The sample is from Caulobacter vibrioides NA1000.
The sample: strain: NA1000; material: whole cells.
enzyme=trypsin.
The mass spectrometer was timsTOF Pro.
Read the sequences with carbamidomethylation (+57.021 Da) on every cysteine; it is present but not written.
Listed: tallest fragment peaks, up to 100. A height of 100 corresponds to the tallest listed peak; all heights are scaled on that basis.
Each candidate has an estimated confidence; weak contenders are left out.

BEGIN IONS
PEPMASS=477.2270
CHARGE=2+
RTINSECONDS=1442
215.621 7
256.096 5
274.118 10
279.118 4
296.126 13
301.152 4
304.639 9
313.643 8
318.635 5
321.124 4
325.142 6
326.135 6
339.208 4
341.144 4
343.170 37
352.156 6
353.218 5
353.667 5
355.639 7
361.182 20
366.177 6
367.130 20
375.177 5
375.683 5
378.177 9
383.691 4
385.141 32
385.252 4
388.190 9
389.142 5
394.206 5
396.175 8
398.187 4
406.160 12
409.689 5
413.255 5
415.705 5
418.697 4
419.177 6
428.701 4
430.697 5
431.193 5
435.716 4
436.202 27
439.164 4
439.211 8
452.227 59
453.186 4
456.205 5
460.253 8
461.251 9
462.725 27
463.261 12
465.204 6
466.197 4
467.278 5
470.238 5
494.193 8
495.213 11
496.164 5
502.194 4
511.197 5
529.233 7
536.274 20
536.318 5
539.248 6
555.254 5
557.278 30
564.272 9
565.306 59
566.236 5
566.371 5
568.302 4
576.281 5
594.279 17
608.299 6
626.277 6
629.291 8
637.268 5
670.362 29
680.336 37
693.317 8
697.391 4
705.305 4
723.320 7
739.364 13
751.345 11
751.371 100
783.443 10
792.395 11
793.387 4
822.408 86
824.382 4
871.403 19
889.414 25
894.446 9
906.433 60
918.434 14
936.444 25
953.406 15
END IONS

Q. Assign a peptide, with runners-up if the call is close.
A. MAADLGYGR (confidence 99%)

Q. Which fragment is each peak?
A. 274.118 [b3]; 378.177 [y3-NH3]; 389.142 [b4]; 452.227 [y4]; 565.306 [y5]; 680.336 [y6]; 751.371 [y7]; 822.408 [y8]

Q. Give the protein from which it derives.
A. Universal stress protein family (CCNA_01519, A0A0H3C898), residues 80 to 88.